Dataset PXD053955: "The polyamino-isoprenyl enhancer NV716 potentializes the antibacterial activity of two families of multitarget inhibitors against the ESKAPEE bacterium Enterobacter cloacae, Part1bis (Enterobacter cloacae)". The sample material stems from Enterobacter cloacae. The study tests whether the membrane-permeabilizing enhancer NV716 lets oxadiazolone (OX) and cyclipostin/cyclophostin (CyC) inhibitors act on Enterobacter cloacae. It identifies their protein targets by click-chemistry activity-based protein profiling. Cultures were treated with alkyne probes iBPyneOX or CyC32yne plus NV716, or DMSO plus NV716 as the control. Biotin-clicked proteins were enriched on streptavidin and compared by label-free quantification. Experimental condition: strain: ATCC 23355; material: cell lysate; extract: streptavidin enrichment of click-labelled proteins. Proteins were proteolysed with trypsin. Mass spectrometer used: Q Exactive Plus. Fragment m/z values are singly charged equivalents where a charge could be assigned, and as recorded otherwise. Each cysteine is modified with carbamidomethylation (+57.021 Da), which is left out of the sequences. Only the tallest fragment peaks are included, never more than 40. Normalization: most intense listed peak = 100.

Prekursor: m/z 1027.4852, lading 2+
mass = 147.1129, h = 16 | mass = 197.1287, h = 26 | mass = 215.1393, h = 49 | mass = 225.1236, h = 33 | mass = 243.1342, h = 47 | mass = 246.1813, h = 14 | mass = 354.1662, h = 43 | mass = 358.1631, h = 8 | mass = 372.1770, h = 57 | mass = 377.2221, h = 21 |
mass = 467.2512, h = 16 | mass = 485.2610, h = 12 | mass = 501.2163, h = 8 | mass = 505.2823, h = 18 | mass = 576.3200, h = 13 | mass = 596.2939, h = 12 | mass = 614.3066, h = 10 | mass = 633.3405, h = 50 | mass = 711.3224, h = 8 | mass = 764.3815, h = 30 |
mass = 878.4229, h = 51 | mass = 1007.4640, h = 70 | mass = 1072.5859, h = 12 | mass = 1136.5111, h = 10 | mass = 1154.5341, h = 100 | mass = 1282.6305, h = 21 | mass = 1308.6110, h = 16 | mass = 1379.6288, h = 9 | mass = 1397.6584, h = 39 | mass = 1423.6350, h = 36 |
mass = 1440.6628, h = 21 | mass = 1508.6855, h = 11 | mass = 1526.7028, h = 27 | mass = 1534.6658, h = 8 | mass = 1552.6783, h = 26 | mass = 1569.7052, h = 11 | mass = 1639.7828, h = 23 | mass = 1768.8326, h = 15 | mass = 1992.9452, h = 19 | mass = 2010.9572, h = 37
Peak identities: 1154.5341 = y10, 1007.4640 = y9, 372.1770 = b3, 878.4229 = y8, 633.3405 = y6, 215.1393 = a2, 243.1342 = b2, 354.1662 = b3-H2O, 1423.6350 = y12-NH3, 225.1236 = b2-H2O, 764.3815 = y7, 1552.6783 = y13-NH3, 377.2221 = y3, 1440.6628 = y12, 505.2823 = y4, 467.2512 = b4-H2O, 147.1129 = y1, 1308.6110 = y11-NH3, 246.1813 = y2, 576.3200 = y5, 485.2610 = b4, 596.2939 = b5-H2O, 1569.7052 = y13, 614.3066 = b5, 358.1631 = internal LED, 711.3224 = b11^2
Peptide candidates:
  EIELEDK[Carbamyl]FENMGAQMVK 90%
Mods: carbamylation on K7 | Elemental formula: C87H140N22O31S2 | Calculated mass: 2052.9496 Da | Mass error: +3.0 ppm | Bond coverage: 14 of 16 | Precursor neutral mass: 2052.956 Da | Residues the ladder does not order: E1-I2, D6-K7